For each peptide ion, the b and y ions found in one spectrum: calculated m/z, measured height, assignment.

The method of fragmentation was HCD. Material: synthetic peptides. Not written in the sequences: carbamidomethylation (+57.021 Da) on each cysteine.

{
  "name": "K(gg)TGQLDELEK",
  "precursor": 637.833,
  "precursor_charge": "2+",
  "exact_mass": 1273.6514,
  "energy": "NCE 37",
  "mzs": [147.113, 276.155, 344.193, 389.239, 518.282, 529.273, 633.309, 642.357, 746.393, 757.384, 886.427, 931.473, 1032.521],
  "intensities": [42, 31, 17, 37, 36, 8, 36, 6, 33, 18, 16, 100, 77],
  "annotation": ["y1", "y2", "b2", "y3", "y4", "b4", "y5", "b5", "y6", "b6", "b7", "y8", "y9"]
}

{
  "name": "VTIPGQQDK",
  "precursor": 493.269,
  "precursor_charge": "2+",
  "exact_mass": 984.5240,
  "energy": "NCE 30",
  "mzs": [147.113, 201.123, 336.669, 390.198, 393.211, 518.257, 575.278, 672.331, 785.415, 886.463],
  "intensities": [5, 19, 33, 2, 7, 1, 7, 100, 11, 3],
  "annotation": ["y1", "b2", "y6^2", "y3", "y7^2", "y4", "y5", "y6", "y7", "y8"]
}

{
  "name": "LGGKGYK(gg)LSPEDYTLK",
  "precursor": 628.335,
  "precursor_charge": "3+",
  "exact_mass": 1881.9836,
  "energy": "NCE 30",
  "mzs": [147.113, 171.113, 228.134, 260.197, 356.229, 361.245, 409.730, 413.251, 433.219, 466.272, 476.735, 509.788, 524.308, 558.314, 576.314, 639.335, 654.346, 680.349, 735.877, 764.388, 768.377, 812.404, 818.452, 828.436, 856.946, 865.430, 868.946, 885.457, 931.536, 952.462, 1018.568, 1065.546, 1307.684],
  "intensities": [9, 8, 2, 4, 6, 4, 10, 2, 42, 9, 12, 25, 9, 1, 11, 9, 2, 2, 1, 2, 9, 2, 28, 6, 10, 100, 1, 38, 7, 47, 10, 12, 2],
  "annotation": ["y1", "b2", "b3", "y2", "b4", "y3", "b7^2", "b5", "y7^2", "b8^2", "y8^2", "b9^2", "y4", "b10^2", "b6", "y5", "y10^2", "b12^2", "y11^2", "y12^2", "y6", "b14^2", "b7", "y13^2", "y14^2", "y7", "b15^2", "y15^2", "b8", "y8", "b9", "y9", "y10"]
}

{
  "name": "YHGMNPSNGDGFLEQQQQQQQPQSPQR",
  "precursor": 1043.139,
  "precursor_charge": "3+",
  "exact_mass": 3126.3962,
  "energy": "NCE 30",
  "mzs": [175.119, 301.130, 358.151, 400.230, 487.262, 603.234, 712.374, 787.319, 840.432, 901.362, 968.491, 1073.411, 1096.549, 1224.608, 1277.500, 1352.667, 1390.584, 1519.627],
  "intensities": [8, 10, 2, 32, 21, 19, 100, 3, 17, 6, 15, 9, 14, 11, 4, 3, 7, 4],
  "annotation": ["y1", "b2", "b3", "y3", "y4", "b5", "y6", "b7", "y7", "b8", "y8", "b10", "y9", "y10", "b12", "y11", "b13", "b14"]
}

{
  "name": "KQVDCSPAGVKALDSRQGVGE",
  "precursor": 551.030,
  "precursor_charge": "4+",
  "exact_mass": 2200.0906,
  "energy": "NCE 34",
  "mzs": [148.060, 205.082, 236.132, 257.161, 316.147, 356.229, 359.663, 443.708, 471.256, 495.267, 521.753, 571.630, 580.307, 585.800, 614.316, 621.319, 629.841, 631.287, 633.323, 645.331, 658.352, 666.346, 677.861, 685.353, 693.870, 718.319, 732.363, 735.375, 742.397, 785.913, 847.390, 856.941, 920.970, 943.430, 949.481, 960.474, 1031.512, 1042.499, 1159.607],
  "intensities": [100, 62, 2, 8, 7, 20, 2, 2, 25, 28, 2, 3, 15, 2, 5, 8, 3, 22, 18, 7, 25, 14, 2, 16, 30, 28, 24, 6, 87, 6, 11, 3, 2, 6, 3, 9, 17, 6, 7],
  "annotation": ["y1", "y2", "b4^2", "b2", "b5^2", "b3", "b6^2", "b8^2", "b4", "y15^3", "b10^2", "b16^3", "y11^2", "b11^2", "b17^3", "b12^2", "y12^2", "b5", "b18^3", "y6", "y13^2", "b19^3", "b13^2", "b20^3", "y14^2", "b6", "y7", "b14^2", "y15^2", "y16^2", "y8", "b16^2", "b17^2", "b9", "b18^2", "y9", "y10", "b10", "y11"]
}

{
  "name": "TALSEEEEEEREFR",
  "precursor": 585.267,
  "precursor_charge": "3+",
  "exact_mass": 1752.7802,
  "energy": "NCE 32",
  "mzs": [173.092, 175.119, 286.176, 322.187, 368.690, 433.212, 451.230, 497.733, 562.254, 607.331, 626.776, 691.297, 734.813, 791.355, 826.874],
  "intensities": [25, 5, 3, 7, 4, 3, 2, 6, 8, 2, 13, 19, 100, 83, 12],
  "annotation": ["b2", "y1", "b3", "y2", "y5^2", "y6^2", "y3", "y7^2", "y8^2", "y4", "y9^2", "y10^2", "y11^2", "y12^2", "y13^2"]
}

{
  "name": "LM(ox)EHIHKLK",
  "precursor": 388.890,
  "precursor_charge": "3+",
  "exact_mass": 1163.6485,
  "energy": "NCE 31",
  "mzs": [147.113, 260.197, 261.127, 263.179, 264.118, 319.721, 388.250, 390.169, 452.772, 453.237, 525.351, 526.289, 527.228, 638.435, 775.494, 905.466],
  "intensities": [64, 37, 6, 11, 3, 12, 33, 5, 40, 23, 49, 100, 24, 27, 7, 8],
  "annotation": ["y1", "y2", "b2", "y4^2", "b4^2", "y5^2", "y6^2", "b3", "y7^2", "b7^2", "y4", "y8^2", "b4", "y5", "y6", "b7"]
}

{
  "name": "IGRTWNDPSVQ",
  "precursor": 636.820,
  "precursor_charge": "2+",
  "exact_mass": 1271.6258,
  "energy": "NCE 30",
  "mzs": [147.076, 246.145, 327.214, 422.209, 430.230, 470.735, 514.251, 545.257, 563.786, 614.341, 728.384, 843.411, 1027.496, 1126.564],
  "intensities": [100, 22, 4, 6, 20, 2, 13, 2, 3, 5, 8, 56, 26, 35],
  "annotation": ["y1", "y2", "b3", "b7^2", "y4", "b8^2", "b9^2", "y5", "b10^2", "b5", "b6", "b7", "b9", "b10"]
}

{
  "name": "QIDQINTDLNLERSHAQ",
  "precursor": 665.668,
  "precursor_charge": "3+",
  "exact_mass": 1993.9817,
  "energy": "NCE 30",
  "mzs": [147.076, 218.114, 242.150, 355.172, 357.177, 420.720, 442.204, 477.741, 534.283, 591.797, 598.306, 642.321, 699.342, 727.348, 755.884, 819.913, 840.432, 877.427, 889.445, 933.969, 954.475, 1067.559, 1182.586, 1283.634, 1397.677],
  "intensities": [100, 5, 8, 2, 15, 1, 2, 4, 8, 4, 5, 8, 28, 8, 15, 3, 7, 15, 8, 2, 10, 6, 3, 3, 3],
  "annotation": ["y1", "y2", "b2", "y3", "b3", "y7^2", "y4", "y8^2", "y9^2", "y10^2", "y5", "y11^2", "y12^2", "y6", "y13^2", "y14^2", "y7", "y15^2", "b15^2", "y16^2", "y8", "y9", "y10", "y11", "y12"]
}

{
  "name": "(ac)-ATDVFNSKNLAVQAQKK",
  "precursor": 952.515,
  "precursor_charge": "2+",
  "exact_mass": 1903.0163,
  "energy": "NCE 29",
  "mzs": [147.113, 215.103, 275.208, 330.130, 403.266, 429.198, 474.303, 564.348, 566.785, 576.266, 602.362, 607.864, 651.838, 664.886, 690.309, 701.430, 738.420, 751.386, 772.468, 777.341, 787.954, 845.468, 879.463, 885.552, 895.992, 905.436, 999.595, 1019.479, 1127.690, 1132.563, 1203.600, 1214.722, 1302.669, 1328.765, 1430.727, 1475.833, 1501.765, 1574.901, 1629.823],
  "intensities": [10, 7, 33, 77, 17, 100, 34, 2, 4, 22, 40, 6, 3, 18, 3, 26, 34, 4, 27, 16, 36, 10, 2, 17, 18, 2, 41, 10, 19, 10, 8, 24, 7, 26, 3, 25, 3, 3, 2],
  "annotation": ["y1", "b2", "y2", "b3", "y3", "b4", "y4", "y10^2", "b10^2", "b5", "y5", "y11^2", "b12^2", "y12^2", "b6", "y6", "y13^2", "b14^2", "y7", "b7", "y14^2", "y15^2", "b16^2", "y8", "y16^2", "b8", "y9", "b9", "y10", "b10", "b11", "y11", "b12", "y12", "b13", "y13", "b14", "y14", "b15"]
}

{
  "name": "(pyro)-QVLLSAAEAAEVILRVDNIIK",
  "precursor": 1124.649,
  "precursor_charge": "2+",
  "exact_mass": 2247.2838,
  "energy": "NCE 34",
  "mzs": [147.113, 260.197, 324.192, 373.281, 437.276, 487.324, 524.308, 595.345, 602.351, 666.382, 795.425, 857.520, 862.999, 866.462, 906.515, 970.604, 1083.688, 1182.757, 1382.837, 1453.874, 1582.916, 1653.953, 1724.990, 1761.974, 1812.023, 1876.017],
  "intensities": [51, 36, 77, 14, 100, 23, 49, 25, 11, 39, 19, 18, 21, 16, 21, 16, 33, 24, 45, 53, 43, 36, 18, 16, 27, 13],
  "annotation": ["y1", "y2", "b3", "y3", "b4", "y4", "b5", "b6", "y5", "b7", "b8", "y7", "y16^2", "b9", "y17^2", "y8", "y9", "y10", "y12", "y13", "y14", "y15", "y16", "b17", "y17", "b18"]
}

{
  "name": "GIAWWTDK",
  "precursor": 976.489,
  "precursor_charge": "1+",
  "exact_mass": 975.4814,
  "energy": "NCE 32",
  "mzs": [147.113, 171.113, 242.150, 262.140, 363.187, 428.229, 549.267, 614.309, 715.356, 735.346, 806.383],
  "intensities": [13, 10, 54, 31, 100, 56, 100, 25, 6, 21, 10],
  "annotation": ["y1", "b2", "b3", "y2", "y3", "b4", "y4", "b5", "b6", "y5", "y6"]
}